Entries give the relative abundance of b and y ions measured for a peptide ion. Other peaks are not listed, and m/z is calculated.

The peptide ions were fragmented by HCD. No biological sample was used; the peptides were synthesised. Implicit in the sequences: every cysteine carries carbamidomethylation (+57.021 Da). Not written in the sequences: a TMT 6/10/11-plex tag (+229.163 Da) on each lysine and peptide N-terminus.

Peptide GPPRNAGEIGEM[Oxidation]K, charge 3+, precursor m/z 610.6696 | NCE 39
1454.73 [41] (b12);
1307.69 [61] (b11);
1121.63 [61] (b9);
1008.52 [143] (y7);
822.46 [82] (y5);
772.41 [41] (y12++);
709.38 [204] (y4);
654.35 [633] (b11++);
561.32 [347] (b9++);
523.31 [143] (y2);
504.77 [1000] (b8++);
440.25 [102] (b7++);
411.74 [61] (b6++);
384.24 [102] (b2);
376.28 [388] (y1);
376.22 [204] (b5++);
319.20 [286] (b4++);
287.19 [347] (b1);
262.16 [41] (y2++)

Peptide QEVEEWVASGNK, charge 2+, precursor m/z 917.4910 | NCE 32
1476.75 [280] (y11);
1458.71 [110] (b11);
1347.71 [230] (y10);
1344.66 [30] (b10);
1287.64 [120] (b9);
1248.64 [350] (y9);
1200.61 [340] (b8);
1129.57 [610] (b7);
1119.60 [310] (y8);
1030.50 [640] (b6);
990.56 [500] (y7);
844.42 [880] (b5);
804.48 [520] (y6);
715.38 [540] (b4);
705.41 [1000] (y5);
634.37 [620] (y4);
586.34 [470] (b3);
547.34 [380] (y3);
490.32 [150] (y2);
487.27 [740] (b2);
376.28 [360] (y1);
358.23 [470] (b1)

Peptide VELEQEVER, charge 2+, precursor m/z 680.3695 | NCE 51
1031.50 [10] (y8);
902.46 [20] (y7);
828.47 [90] (b5);
789.37 [20] (y6);
700.41 [370] (b4);
660.33 [50] (y5);
571.37 [400] (b3);
532.27 [30] (y4);
458.28 [1000] (b2);
403.23 [110] (y3);
329.24 [370] (b1);
304.16 [100] (y2);
175.12 [830] (y1)

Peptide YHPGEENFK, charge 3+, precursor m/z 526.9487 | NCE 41
1049.55 [20] (y7);
952.49 [120] (y6);
942.45 [10] (b6);
895.47 [80] (y5);
813.41 [30] (b5);
766.43 [120] (y4);
684.37 [30] (b4);
637.39 [240] (y3);
530.29 [1000] (b2);
528.75 [20] (b7++);
525.28 [30] (y7++);
523.34 [330] (y2);
471.73 [50] (b6++);
407.21 [110] (b5++);
393.23 [830] (b1);
376.28 [570] (y1);
342.69 [170] (b4++);
314.18 [40] (b3++);
265.65 [80] (b2++)

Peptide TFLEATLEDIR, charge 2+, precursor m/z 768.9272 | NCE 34
1249.65 [130] (b9);
1206.64 [20] (y10);
1134.62 [20] (b8);
1059.57 [20] (y9);
1005.58 [20] (b7);
946.48 [20] (y8);
892.50 [50] (b6);
817.44 [40] (y7);
791.45 [60] (b5);
746.40 [10] (y6);
720.41 [90] (b4);
591.37 [60] (b3);
478.29 [60] (b2);
403.23 [40] (y3);
331.22 [90] (b1);
288.20 [1000] (y2);
175.12 [110] (y1)

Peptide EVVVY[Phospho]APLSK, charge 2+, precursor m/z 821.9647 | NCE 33
1284.72 [140] (y9);
1185.65 [320] (y8);
1180.62 [120] (b8);
1086.58 [340] (y7);
987.51 [280] (y6);
970.48 [410] (b6);
899.45 [320] (b5);
744.48 [360] (y5);
673.44 [860] (y4);
656.42 [590] (b4);
576.39 [60] (y3);
557.35 [930] (b3);
543.79 [10] (y7++);
463.31 [640] (y2);
458.28 [1000] (b2);
376.28 [380] (y1);
359.21 [720] (b1)

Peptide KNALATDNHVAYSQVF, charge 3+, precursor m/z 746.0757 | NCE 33
1286.75 [40] (b8);
1172.70 [10] (b7);
986.54 [10] (b14++);
956.63 [10] (b5);
922.51 [10] (b13++);
885.59 [20] (b4);
878.99 [30] (b12++);
797.46 [110] (b11++);
761.94 [140] (b10++);
712.41 [440] (b9++);
643.88 [1000] (b8++);
586.86 [360] (b7++);
529.34 [30] (b6++);
478.82 [60] (b5++);
443.30 [60] (b4++);
386.76 [50] (b3++);
351.24 [10] (b2++);
294.22 [10] (b1++);
265.15 [30] (y2);
166.09 [80] (y1)

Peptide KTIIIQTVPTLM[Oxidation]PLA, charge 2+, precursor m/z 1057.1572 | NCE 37
1554.00 [24] (b10);
1355.90 [193] (b8);
1256.83 [374] (b7);
1155.79 [374] (b6);
1027.73 [374] (b5);
914.64 [578] (b4);
801.56 [422] (b3);
777.51 [36] (b10++);
758.41 [72] (y7);
688.48 [217] (b2);
678.45 [301] (b8++);
628.92 [1000] (b7++);
587.43 [265] (b1);
447.23 [133] (y4);
300.19 [578] (y3);
203.14 [120] (y2)

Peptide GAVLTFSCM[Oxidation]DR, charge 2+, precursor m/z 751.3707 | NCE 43
905.53 [80] (b7);
818.50 [90] (b6);
671.43 [420] (b5);
570.38 [540] (b4);
457.30 [880] (b3);
358.23 [850] (b2);
290.15 [180] (y2);
287.19 [360] (b1);
175.12 [1000] (y1)

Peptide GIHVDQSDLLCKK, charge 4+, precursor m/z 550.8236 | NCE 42
1081.55 [10] (b8);
1006.65 [30] (y4);
893.56 [50] (y3);
832.48 [20] (y10++);
782.94 [140] (y9++);
751.43 [90] (b5);
733.53 [20] (y2);
725.43 [60] (y8++);
661.40 [220] (y7++);
636.40 [60] (b4);
617.88 [130] (y6++);
560.37 [270] (y5++);
541.28 [130] (b8++);
537.33 [650] (b3);
503.83 [210] (y4++);
447.29 [190] (y3++);
440.25 [80] (b6++);
400.28 [1000] (b2);
376.28 [150] (y1);
376.22 [410] (b5++);
367.27 [40] (y2++);
318.71 [40] (b4++);
287.19 [180] (b1);
269.17 [570] (b3++)